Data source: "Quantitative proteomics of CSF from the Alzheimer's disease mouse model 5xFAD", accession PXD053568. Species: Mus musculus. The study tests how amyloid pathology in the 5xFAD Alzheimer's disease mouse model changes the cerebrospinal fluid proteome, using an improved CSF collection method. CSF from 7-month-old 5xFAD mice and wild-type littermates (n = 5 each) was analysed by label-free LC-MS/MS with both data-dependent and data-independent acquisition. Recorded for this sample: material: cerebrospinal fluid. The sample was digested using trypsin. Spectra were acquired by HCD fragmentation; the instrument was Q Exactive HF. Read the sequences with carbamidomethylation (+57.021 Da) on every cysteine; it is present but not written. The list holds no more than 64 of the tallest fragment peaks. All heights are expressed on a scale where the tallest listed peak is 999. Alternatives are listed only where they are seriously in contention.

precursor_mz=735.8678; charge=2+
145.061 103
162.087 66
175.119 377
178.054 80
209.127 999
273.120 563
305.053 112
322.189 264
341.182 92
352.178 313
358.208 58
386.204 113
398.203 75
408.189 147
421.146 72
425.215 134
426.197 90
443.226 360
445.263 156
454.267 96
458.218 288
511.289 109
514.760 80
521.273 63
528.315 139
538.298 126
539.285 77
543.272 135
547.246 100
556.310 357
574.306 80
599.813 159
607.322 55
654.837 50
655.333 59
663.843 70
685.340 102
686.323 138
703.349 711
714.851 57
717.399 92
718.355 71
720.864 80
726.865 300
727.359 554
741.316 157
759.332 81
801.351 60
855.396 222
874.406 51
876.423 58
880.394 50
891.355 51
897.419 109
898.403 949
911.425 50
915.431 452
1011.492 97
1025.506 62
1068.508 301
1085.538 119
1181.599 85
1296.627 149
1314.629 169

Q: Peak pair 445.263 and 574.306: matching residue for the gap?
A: With a residue mass of 129.043, glutamate (E) matches the gap of 129.043.

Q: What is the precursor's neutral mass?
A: In daltons, 1469.721, from (m/z − 1.00728) × 2.

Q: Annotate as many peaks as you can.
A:
175.119 → y1
445.263 → y3
574.306 → y4
703.349 → y5
915.431 → y7
458.218 → y7^2+
514.760 → y8^2+
1085.538 → y9
543.272 → y9^2+
599.813 → y10^2+
663.843 → y11^2+
145.061 → b2
273.120 → b3
386.204 → b4
443.226 → b5
556.310 → b6
1296.627 → b12
685.340 → y5-H2O
686.323 → y5-NH3
801.351 → y6-NH3
898.403 → y7-NH3
1011.492 → y8-NH3
1068.508 → y9-NH3
1181.599 → y10-NH3
654.837 → y11-H2O^2+
655.333 → y11-NH3^2+
425.215 → b5-H2O
426.197 → b5-NH3
538.298 → b6-H2O
539.285 → b6-NH3
358.208 → a4
528.315 → a6
726.865 → parent-H2O^2+
727.359 → parent-NH3^2+
741.316 → internal PDEENR

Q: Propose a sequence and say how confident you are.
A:
1. SGQLGLPDEENRR: high, 99%

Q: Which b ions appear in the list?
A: b2, b3, b4, b5, b6 and b12.

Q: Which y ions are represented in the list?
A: y1, y3, y4, y5, y7, y8, y9, y10 and y11.

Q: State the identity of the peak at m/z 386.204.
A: The signal at m/z 386.204 corresponds to b4, namely the first 4 residues (SGQL), charge 1+.

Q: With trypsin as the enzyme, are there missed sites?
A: Yes: after R12 (1 in all).